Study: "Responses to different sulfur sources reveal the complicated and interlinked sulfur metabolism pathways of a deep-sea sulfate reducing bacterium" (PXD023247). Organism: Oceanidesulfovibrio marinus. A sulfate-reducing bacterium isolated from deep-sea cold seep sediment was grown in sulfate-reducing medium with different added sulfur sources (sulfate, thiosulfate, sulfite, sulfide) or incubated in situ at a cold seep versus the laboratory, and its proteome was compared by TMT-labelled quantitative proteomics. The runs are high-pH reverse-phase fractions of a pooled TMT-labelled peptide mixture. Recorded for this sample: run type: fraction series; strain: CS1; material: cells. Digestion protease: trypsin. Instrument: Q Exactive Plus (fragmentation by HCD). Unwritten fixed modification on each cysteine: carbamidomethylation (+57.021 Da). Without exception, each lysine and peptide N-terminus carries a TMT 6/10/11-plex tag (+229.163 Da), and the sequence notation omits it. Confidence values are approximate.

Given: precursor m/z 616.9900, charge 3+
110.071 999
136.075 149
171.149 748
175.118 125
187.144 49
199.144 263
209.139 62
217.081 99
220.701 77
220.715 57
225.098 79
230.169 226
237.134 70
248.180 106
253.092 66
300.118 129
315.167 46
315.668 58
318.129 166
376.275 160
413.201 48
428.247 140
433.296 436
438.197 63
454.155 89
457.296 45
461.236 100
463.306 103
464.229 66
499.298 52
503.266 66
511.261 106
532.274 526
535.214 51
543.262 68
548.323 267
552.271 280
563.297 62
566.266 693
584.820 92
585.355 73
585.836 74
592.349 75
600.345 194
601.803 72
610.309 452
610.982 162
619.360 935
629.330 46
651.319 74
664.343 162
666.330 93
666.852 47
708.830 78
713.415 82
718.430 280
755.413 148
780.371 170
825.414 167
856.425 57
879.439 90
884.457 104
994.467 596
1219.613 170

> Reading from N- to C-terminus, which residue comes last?
K (lysine).

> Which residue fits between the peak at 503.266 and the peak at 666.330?
The distance between the peaks is 163.064, which fits the residue mass of tyrosine (Y), 163.063.

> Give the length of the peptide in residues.
Peptide length = 13 residues.

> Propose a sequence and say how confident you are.
ESGYNVDHVADGK
Probability correct: 99%

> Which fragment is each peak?
- Imm-H, 110.071
- Imm-Y, 136.075
- int. HV-CO, 209.139
- int. DH-CO, 225.098
- intact tag, 230.169
- int. HV, 237.134
- int. DH, 253.092
- y(1)+, 376.275
- y(6)++, 428.247
- y(2)+, 433.296
- b(3)+, 503.266
- y(3)+, 548.323
- b(8)++, 566.266
- precursor-H2O+++, 610.982
- y(4)+, 619.360
- b(10)++, 651.319
- b(4)+, 666.330
- b(11)++, 708.830
- y(5)+, 718.430
- b(5)+, 780.371
- b(6)+, 879.439
- b(7)+, 994.467

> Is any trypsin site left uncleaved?
None were missed.

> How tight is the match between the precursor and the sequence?
Theoretical m/z 616.9879; mass error +3.4 ppm.